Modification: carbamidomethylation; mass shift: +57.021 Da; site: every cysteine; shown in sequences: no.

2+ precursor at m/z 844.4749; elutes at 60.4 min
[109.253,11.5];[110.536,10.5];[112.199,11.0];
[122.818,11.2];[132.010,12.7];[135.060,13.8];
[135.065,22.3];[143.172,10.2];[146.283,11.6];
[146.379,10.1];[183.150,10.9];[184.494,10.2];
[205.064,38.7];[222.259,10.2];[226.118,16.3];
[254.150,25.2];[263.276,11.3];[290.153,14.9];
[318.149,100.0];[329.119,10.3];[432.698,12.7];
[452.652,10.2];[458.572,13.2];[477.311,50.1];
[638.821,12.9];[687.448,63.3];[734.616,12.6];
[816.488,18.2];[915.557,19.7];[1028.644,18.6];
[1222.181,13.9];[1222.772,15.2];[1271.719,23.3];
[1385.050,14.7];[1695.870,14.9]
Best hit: M(+15.99)GLVDQLVEPLGPGIK(+6.02), 99%
Calculated mass: 1686.9322 Da
Mass error: +1.8 ppm
Matched intensity: 54%
Backbone bonds with an ion: 8 of 15
Protein match: Trifunctional enzyme subunit alpha, mitochondrial (Hadha, Q8BMS1)
Residues: 215-230
Organism: Mus musculus
Ions assigned:
b3: 318.149
y7: 687.448
y5: 477.311
b2: 205.064
b3-CH4SO: 254.150
y12: 1271.719
y9: 915.557
y10: 1028.644
y8: 816.488
a3: 290.153

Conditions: The origin of the sample is Mus musculus. Experimental condition: treatment: germ-free. Cleavage enzyme: trypsin. The data were collected using HCD fragmentation.